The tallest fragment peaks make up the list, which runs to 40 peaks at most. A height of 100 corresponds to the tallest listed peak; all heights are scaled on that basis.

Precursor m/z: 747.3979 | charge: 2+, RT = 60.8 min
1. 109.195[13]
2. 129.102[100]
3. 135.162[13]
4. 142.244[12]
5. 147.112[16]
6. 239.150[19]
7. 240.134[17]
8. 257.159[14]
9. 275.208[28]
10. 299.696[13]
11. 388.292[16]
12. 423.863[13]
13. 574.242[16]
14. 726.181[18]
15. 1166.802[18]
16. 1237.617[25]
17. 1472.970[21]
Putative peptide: KQEFDTVEEIKK
Chance of being right: 0.90
Modifications: none
Error: +2.6 ppm
Intensity explained: 63%
Backbone bonds with an ion: 4 of 11
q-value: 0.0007
Observed mass: 1492.781 Da
Residues the ladder does not order: K1-Q2, E3-E9
Ion assignments: y1-H2O = 129.102, y1 = 147.112, b2-H2O = 239.150, b2-NH3 = 240.134, b2 = 257.159, y2 = 275.208, y3 = 388.292, y10 = 1237.617

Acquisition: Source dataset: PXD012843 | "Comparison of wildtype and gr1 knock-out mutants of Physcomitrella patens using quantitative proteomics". The sample analysed here came from Physcomitrium patens. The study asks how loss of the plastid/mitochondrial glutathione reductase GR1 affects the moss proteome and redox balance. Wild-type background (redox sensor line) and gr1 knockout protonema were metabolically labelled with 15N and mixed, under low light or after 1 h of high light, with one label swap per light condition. Protease: trypsin. The spectra come from Q Exactive, and fragmentation was by HCD.